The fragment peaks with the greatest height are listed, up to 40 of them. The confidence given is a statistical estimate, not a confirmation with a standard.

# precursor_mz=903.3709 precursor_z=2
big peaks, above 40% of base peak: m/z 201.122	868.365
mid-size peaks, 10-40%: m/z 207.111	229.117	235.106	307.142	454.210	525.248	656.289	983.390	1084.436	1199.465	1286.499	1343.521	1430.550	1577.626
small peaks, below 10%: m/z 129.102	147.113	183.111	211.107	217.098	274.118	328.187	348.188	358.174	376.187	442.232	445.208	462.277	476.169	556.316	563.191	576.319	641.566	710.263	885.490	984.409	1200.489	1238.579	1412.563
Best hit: EVFSGSDTDPDMAFC(+57.02)K, very strong
Formula: C76H112N18O29S2 | Theoretical neutral mass: 1804.7284 Da | Mass error: -0.6 ppm | Backbone bonds with an ion: 13 of 15 | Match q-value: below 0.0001 | Protein's organism: Canis lupus | Observed mass: 1804.727 Da | Residues the ladder does not order: E1-V2, P10-D11
Ions assigned: 868.365 [y7], 201.122 [a2], 229.117 [b2], 1430.550 [y13], 1343.521 [y12], 307.142 [y2], 454.210 [y3], 983.390 [y8], 656.289 [y5], 1084.436 [y9], 525.248 [y4], 1286.499 [y11], 1577.626 [y14], 1199.465 [y10], 235.106 [internal-FS], 207.111 [internal-FS-CO], 358.174 [b3-H2O], 211.107 [b2-H2O], 147.113 [y1], 376.187 [b3], 348.188 [a3], 445.208 [b4-H2O], 217.098 [internal-FS-H2O], 129.102 [y1-H2O]

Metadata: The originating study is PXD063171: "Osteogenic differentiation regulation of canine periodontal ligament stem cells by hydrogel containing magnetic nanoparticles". The specimen is from Canis lupus lupus. The sample: material: periodontal ligament stem cells. Proteolysis was carried out with trypsin. The data come from Q Exactive.